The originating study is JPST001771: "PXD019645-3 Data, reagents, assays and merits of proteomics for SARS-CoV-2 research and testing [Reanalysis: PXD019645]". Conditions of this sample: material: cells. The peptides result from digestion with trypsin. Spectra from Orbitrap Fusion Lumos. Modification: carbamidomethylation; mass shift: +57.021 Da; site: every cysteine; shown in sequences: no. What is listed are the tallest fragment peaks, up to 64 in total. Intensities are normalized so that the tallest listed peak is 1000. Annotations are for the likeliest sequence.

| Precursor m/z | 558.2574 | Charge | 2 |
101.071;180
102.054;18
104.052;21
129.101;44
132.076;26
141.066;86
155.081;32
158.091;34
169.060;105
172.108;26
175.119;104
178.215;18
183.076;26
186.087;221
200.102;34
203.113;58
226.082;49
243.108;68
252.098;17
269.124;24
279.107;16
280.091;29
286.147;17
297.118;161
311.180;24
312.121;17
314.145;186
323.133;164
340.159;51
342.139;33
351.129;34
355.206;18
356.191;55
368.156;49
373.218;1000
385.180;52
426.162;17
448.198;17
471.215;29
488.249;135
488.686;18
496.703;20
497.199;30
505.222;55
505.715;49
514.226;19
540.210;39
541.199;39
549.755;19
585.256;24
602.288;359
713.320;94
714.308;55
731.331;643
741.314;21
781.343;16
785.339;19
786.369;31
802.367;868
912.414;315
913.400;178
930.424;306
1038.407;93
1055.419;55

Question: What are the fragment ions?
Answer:
  101.07 Imm-Q
  102.05 Imm-E
  158.09 a2
  169.06 b2-NH3
  172.11 internal QA-CO
  175.12 y1
  186.09 b2
  200.10 internal QA
  243.11 internal NQ
  286.15 a3
  297.12 b3-NH3
  314.15 b3
  355.21 y3-H2O
  356.19 y3-NH3
  368.16 b4-NH3
  373.22 y3
  385.18 b4
  471.22 y4-NH3
  488.25 y4
  497.20 b5-NH3
  514.23 b5
  585.26 y5-NH3
  602.29 y5
  713.32 y6-H2O
  714.31 y6-NH3
  731.33 y6
  785.34 y7-NH3
  802.37 y7
  912.41 y8-H2O
  913.40 y8-NH3
  930.42 y8

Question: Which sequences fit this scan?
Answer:
* ANQAENDPTR	99%

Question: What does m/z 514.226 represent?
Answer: The peak at m/z 514.226 is assigned to b5, which represents the first 5 residues (ANQAE), charge 1+.

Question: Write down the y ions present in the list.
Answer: y1, y3, y4, y5, y6, y7 and y8.

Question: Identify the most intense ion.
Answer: m/z 373.218: y3, the last 3 residues (PTR), charge 1+.